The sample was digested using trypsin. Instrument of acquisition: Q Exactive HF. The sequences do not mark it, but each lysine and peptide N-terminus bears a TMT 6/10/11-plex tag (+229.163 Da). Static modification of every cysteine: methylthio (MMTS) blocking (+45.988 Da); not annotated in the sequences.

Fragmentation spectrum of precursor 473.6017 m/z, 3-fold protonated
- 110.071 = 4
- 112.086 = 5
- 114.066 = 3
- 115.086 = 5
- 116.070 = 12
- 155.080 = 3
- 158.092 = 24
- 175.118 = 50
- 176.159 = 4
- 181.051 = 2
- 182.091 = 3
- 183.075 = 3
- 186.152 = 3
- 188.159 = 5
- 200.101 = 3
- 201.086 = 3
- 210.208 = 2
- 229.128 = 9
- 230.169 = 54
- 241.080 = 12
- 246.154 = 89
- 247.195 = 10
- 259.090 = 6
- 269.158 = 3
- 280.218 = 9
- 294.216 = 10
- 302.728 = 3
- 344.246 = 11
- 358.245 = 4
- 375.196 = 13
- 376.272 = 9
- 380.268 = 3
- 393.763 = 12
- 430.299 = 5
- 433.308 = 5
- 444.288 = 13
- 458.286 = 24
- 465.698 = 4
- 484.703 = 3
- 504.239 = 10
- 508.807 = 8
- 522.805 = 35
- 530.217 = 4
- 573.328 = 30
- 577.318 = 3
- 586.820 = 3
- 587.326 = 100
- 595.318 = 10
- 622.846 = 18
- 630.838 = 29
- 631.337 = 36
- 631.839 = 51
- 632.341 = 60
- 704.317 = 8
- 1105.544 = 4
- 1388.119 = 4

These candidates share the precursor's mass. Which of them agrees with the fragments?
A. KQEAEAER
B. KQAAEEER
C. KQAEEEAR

Candidate C. Matches among the b and y ions: 9 for A, 6 for B and 12 for C.

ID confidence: 99%
Identified fragments: 587.326: b6²⁺ | 246.154: y2 | 230.169: whole tag | 175.118: y1 | 522.805: b5²⁺ | 458.286: b4²⁺ | 158.092: y1-NH3 | 622.846: b7²⁺ | 375.196: y3 | 241.080: int EE-H2O | 393.763: b3²⁺ | 294.216: b1²⁺ | 504.239: y4 | 229.128: y2-NH3 | 704.317: y6 | 259.090: int EE | 112.086: immonium R-NH3 | 358.245: b2²⁺ | 183.075: int AE-H2O | 201.086: int AE | 200.101: int QA